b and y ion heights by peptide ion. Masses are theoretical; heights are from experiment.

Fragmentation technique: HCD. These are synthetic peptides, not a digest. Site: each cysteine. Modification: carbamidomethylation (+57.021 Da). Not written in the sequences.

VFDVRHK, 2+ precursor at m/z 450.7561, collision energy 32
147.113	100	y1
247.144	6	b2
270.174	2	y4 2+
284.172	3	y2
362.171	3	b3
401.222	25	y6 2+
440.273	5	y3
539.341	47	y4
617.341	7	b5
654.368	74	y5
801.437	37	y6

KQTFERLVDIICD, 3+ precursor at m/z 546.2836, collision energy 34
134.045	36	y1
257.161	3	b2
294.075	76	y2
358.208	1	b3
395.714	1	b6 2+
407.159	1	y3
452.256	3	b7 2+
501.790	6	b8 2+
505.277	1	b4
559.304	100	b9 2+
615.846	73	b10 2+
640.321	1	y10 2+
672.388	15	b11 2+
752.403	1	b12 2+
790.421	1	b6
903.505	1	b7
1002.573	1	b8
1117.600	8	b9
1230.684	6	b10

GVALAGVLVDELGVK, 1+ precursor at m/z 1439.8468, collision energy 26
416.287	23	y4
469.277	15	b6
545.329	100	y5
568.345	51	b7
660.356	66	y6
681.429	62	b8
759.425	45	y7
780.498	37	b9
872.509	74	y8
895.525	30	b10
1024.567	85	b11
1028.599	54	y10
1099.636	32	y11
1137.651	75	b12
1194.673	60	b13
1212.720	22	y12
1283.757	26	y13
1293.741	68	b14

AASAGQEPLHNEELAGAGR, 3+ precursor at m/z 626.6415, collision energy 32
143.081	41	b2
175.119	4	y1
216.122	1	y5 2+
230.114	22	b3
232.140	4	y2
272.664	1	y6 2+
301.151	2	b4
303.178	4	y3
358.172	3	b5
360.199	25	y4
431.236	30	y5
486.231	1	b6
527.257	40	y10 2+
544.320	20	y6
583.799	5	y11 2+
615.273	2	b7
632.326	86	y12 2+
673.363	15	y7
696.847	14	y13 2+
760.876	6	y14 2+
789.387	100	y15 2+
802.405	15	y8
824.906	42	y16 2+
825.410	36	b9
868.422	61	y17 2+
903.940	6	y18 2+
916.448	37	y9
962.469	1	b10
1053.507	19	y10
1166.591	5	y11
1263.644	25	y12
1392.687	3	y13